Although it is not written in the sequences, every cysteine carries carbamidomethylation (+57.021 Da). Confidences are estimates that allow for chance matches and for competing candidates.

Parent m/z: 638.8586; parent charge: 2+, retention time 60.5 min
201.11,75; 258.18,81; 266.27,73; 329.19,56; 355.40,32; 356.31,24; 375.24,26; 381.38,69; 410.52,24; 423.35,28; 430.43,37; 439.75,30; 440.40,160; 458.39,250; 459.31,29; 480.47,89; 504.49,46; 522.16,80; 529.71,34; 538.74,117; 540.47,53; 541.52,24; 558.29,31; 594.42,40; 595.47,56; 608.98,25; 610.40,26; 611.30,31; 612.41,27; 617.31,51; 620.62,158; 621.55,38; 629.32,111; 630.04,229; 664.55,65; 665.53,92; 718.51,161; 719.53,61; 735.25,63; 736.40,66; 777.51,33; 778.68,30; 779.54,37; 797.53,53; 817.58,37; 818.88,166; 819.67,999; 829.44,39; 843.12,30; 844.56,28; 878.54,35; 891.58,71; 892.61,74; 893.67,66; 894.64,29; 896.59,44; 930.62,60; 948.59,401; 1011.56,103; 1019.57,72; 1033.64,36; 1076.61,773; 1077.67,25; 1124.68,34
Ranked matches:
1. SLGAEPLEVDLK[+6.0201], 99%
Intensity explained: 65%
Cleavages seen: 8 of 11
Source protein: NAD(P) transhydrogenase, mitochondrial (Nnt, Q61941)
Protein's organism: Mus musculus
Interpreted peaks:
mz,ion
819.67,y7
1076.61,y10
948.59,y8
458.39,b5
630.04,precursor-H2O++
440.40,b5-H2O
538.74,y10++
1011.56,b10
480.47,y4
258.18,b3
201.11,b2
266.27,y2
1019.57,y9
381.38,y3
930.62,y8-H2O
329.19,b4
797.53,b8
896.59,b9
779.54,b8-H2O
430.43,a5
878.54,b9-H2O
1124.68,b11
459.31,b5 isotope
1077.67,y10 isotope

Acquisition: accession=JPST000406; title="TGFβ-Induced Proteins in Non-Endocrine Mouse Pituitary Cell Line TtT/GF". Taxon: Mus musculus. The sample: strain: TtT/GF; material: cultured cells; silac mix: vehicle (light) and SB431542 TGFβ receptor I inhibitor (heavy); fraction: fraction 3. Proteins were proteolysed with trypsin. The instrument used was LTQ Orbitrap. Fragment tolerance: 0.5 m/z.